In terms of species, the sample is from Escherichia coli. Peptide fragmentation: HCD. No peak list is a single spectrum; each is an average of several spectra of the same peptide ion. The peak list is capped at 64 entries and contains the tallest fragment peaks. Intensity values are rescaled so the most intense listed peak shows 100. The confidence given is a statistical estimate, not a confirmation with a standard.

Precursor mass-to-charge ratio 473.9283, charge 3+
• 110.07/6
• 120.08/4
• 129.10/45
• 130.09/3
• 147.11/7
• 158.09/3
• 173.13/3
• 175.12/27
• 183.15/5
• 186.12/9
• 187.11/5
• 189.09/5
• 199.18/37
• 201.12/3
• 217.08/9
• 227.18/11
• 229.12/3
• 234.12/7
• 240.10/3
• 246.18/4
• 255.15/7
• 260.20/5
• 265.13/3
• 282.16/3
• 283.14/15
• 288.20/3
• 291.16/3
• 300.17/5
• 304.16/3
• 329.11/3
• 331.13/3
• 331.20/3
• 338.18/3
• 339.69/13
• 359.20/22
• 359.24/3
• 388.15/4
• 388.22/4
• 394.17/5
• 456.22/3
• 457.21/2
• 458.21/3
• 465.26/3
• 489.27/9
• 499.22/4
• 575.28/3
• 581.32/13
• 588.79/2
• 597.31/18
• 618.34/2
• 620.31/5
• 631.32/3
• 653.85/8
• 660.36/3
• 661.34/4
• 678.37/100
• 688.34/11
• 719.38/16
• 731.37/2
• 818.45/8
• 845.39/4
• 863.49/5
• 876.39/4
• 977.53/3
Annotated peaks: 175.12 is y1 +R, 581.32 is y5, 291.16 is y5²⁺, 678.37 is y6 +P, 339.69 is y6²⁺, 863.49 is y8 +GK, 977.53 is y9 +N, 489.27 is y9²⁺, 597.31 is y11²⁺ +SE, 653.85 is y12²⁺ +L, 227.18 is b2 +IL, 158.09 is y1-NH3, 234.12 is y4-NH3²⁺, 282.16 is y5-H2O²⁺, 660.36 is y6-H2O, 661.34 is y6-NH3, 588.79 is y11-NH3²⁺, 199.18 is a2, 173.13 is LS-CO internal, 186.12 is GK internal, 189.09 is SE-CO internal, 201.12 is LS internal, 217.08 is SE internal, 300.17 is NGK internal, 331.13 is SEN internal, 388.15 is SENG internal, 110.07 is Imm-H
ID: ILSENGKPPATHR 99%
Intensity explained: 58%; Bond coverage: 7 of 12; Order not shown by the fragments: S3-E4, G6-K7, P9-H12